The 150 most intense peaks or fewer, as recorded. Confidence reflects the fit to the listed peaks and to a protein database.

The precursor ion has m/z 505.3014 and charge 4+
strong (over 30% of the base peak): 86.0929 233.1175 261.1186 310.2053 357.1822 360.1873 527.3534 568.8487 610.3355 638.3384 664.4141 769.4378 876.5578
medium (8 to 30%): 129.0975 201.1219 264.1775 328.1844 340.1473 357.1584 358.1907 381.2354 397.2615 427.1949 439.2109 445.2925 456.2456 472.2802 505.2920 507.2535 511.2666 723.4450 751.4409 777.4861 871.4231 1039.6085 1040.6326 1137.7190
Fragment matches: y5 = 527.3534 | y10(2+) = 568.8487 | b6-18 = 638.3384 | y8 = 876.5578 | y6 = 664.4141 | b3 = 357.1822 | internal PYVLH = 610.3355 | b7 = 769.4378 | y9 = 1039.6085 | b4 = 456.2456 | y7 = 777.4861 | y2-17 = 201.1219 | y5(2+) = 264.1775 | internal DLV = 328.1844 | b3-17 = 340.1473 | b4-17 = 439.2109 | b7-18 = 751.4409
Assignment: QDLVISLLPYVLHPLVAK (prob. 90%)
Mods: none | Elemental formula: C97H160N22O24 | Theoretical neutral mass: 2017.1976 Da | Share of listed intensity explained: 53% | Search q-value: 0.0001 | Neutral mass: 2017.176 Da | Residues the ladder does not order: Q1-L3, I5-L7, P14-K18

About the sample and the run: The sample was obtained from Homo sapiens. Conditions of this sample: strain: 585A1 induced pluripotent stem cell line; material: cells. Cleaved with trypsin. MS used: TripleTOF 5600.